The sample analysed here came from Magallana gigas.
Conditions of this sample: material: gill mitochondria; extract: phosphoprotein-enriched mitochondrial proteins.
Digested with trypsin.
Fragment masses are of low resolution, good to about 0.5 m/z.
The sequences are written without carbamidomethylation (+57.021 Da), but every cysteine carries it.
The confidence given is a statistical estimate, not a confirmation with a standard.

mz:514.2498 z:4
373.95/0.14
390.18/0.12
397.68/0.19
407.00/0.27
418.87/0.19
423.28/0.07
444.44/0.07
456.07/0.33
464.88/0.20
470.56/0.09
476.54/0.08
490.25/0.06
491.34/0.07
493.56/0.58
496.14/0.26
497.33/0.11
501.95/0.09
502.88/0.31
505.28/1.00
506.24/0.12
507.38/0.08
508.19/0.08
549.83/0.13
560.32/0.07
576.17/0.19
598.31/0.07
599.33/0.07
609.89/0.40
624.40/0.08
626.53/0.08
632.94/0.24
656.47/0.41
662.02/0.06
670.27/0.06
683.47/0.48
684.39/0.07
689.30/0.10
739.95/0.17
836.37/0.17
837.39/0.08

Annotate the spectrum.
390.18 -> y4 | 505.28 -> y5 +D | 576.17 -> y6 +A | 689.30 -> y7 +I | 836.37 -> y8 +F | 418.87 -> y8²⁺ | 560.32 -> b9²⁺ | 609.89 -> b10²⁺ +V | 683.47 -> b11²⁺ +F | 456.07 -> b11³⁺ | 739.95 -> b12²⁺ +I | 493.56 -> b12³⁺ | 506.24 -> y5 13C | 837.39 -> y8 13C

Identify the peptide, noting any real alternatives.
* RPHEICDNPVFIADGASR - 0.99

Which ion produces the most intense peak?
The peak at m/z 505.28 is y5: the last 5 residues (DGASR), charge 1+.

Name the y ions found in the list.
y4, y5, y6, y7 and y8.

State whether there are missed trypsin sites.
No.

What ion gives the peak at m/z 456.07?
mz=456.07; ion=b11³⁺; description=the first 11 residues (RPHEICDNPVF), charge 3+